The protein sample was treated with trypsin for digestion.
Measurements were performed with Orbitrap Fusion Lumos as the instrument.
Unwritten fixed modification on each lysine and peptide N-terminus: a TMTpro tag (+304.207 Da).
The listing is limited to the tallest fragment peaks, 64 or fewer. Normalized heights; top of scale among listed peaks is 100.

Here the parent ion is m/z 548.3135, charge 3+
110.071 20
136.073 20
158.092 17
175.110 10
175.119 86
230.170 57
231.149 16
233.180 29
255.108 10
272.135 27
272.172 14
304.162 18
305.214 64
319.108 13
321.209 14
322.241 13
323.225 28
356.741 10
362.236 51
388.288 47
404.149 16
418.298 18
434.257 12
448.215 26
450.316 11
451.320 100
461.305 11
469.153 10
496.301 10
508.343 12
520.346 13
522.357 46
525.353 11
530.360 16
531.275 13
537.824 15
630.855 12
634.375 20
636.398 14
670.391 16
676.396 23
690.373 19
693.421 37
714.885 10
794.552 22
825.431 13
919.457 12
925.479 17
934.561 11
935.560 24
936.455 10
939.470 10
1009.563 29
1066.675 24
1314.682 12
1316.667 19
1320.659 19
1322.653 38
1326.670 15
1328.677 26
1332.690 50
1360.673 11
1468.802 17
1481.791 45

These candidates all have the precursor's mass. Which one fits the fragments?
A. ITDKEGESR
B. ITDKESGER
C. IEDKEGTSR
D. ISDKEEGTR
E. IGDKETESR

Selected: B, ITDKESGER. b and y ions that find a matching peak: 7 for A, 9 for B, 3 for C, 3 for D and 3 for E.

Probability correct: 98%
Marked peaks:
y1: 175.119
y2: 304.162
y4: 448.215
y6: 1009.563
b1: 418.298
b3: 634.375
b4: 1066.675
b7++: 670.391
b8: 1468.802
y1-NH3: 158.092
intact tag: 305.214